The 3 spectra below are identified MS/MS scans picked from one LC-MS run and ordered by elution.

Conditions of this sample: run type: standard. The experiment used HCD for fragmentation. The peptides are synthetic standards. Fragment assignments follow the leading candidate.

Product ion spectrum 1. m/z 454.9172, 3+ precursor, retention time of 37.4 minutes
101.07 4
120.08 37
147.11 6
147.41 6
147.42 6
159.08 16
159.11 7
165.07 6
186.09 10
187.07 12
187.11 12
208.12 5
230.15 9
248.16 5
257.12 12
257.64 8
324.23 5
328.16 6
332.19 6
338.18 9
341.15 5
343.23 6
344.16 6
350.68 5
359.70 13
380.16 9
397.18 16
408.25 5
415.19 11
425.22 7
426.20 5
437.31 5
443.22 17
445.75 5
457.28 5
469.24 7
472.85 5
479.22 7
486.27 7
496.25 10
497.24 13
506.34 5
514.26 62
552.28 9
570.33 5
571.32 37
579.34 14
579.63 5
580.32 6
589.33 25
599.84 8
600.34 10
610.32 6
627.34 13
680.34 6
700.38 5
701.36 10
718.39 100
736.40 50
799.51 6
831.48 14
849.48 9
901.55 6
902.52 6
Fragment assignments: 147.11 = y1, 248.16 = y2, 589.33 = y5, 736.40 = y6, 849.48 = y7, 187.11 = b2, 443.22 = b5, 514.26 = b6, 627.34 = b7, 343.23 = y3-H2O, 457.28 = y4-H2O, 571.32 = y5-H2O, 718.39 = y6-H2O, 359.70 = y6-H2O^2, 831.48 = y7-H2O, 902.52 = y8-H2O, 425.22 = b5-H2O, 426.20 = b5-NH3, 496.25 = b6-H2O, 497.24 = b6-NH3, 610.32 = b7-NH3, 159.11 = a2, 230.15 = a3, 486.27 = a6, 159.08 = int(SA), 186.09 = int(GQ), 257.12 = int(AGQ), 328.16 = int(AGQA), 344.16 = int(SAGQ), 101.07 = imm Q, 120.08 = imm F
Peptide matches:
* VSAGQALFNNLTK - 99%
Elemental formula: C60H99N17O19

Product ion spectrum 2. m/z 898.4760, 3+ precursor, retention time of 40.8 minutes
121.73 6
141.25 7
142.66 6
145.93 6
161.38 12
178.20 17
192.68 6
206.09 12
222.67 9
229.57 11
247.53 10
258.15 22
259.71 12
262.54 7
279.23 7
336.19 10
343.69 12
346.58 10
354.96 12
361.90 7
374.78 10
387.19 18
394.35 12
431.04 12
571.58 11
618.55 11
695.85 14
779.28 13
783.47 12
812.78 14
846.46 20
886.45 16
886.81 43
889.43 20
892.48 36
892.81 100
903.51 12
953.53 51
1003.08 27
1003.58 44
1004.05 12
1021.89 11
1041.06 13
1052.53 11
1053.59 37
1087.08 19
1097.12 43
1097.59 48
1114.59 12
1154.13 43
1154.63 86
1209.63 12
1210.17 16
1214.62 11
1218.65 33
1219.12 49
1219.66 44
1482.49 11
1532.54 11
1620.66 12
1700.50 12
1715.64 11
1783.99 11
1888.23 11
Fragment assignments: 846.46 = y16^2, 953.53 = y18^2, 1003.08 = y19^2, 1053.59 = y20^2, 1097.12 = y21^2, 1154.13 = y22^2, 1218.65 = y23^2, 258.15 = b3, 387.19 = b4, 889.43 = b9, 1209.63 = y23-H2O^2, 892.48 = p-H2O^3, 892.81 = p-NH3^3, 1003.58 = y19^2+i, 1154.63 = y22^2+i
Peptide matches:
* SGIENSTVTLSHPNGTTSVTSILHIK - 90%
Elemental formula: C115H193N33O41

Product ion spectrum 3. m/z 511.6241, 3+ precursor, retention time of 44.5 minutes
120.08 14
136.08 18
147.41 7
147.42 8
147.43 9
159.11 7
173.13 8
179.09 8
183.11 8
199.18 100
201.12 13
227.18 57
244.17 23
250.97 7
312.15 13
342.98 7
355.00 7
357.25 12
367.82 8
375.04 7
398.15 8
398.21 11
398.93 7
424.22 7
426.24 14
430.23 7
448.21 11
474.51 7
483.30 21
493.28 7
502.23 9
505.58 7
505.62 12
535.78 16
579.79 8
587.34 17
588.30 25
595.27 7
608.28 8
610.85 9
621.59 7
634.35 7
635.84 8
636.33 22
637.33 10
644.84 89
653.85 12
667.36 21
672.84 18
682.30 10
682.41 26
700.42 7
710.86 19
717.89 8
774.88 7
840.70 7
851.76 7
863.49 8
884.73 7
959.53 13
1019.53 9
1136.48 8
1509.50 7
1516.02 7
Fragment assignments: 244.17 = y2, 357.25 = y3, 587.34 = y5, 700.42 = y6, 863.49 = y7, 653.85 = y11^2, 227.18 = b2, 682.41 = y6-H2O, 959.53 = y8-H2O, 588.30 = y10-H2O^2, 644.84 = y11-H2O^2, 199.18 = a2, 505.62 = p-H2O^3, 173.13 = int(LS-CO), 183.11 = int(LS-H2O), 201.12 = int(LS), 136.08 = imm Y
Peptide matches:
* LILSENYLTELPK - 99%
Elemental formula: C71H117N15O22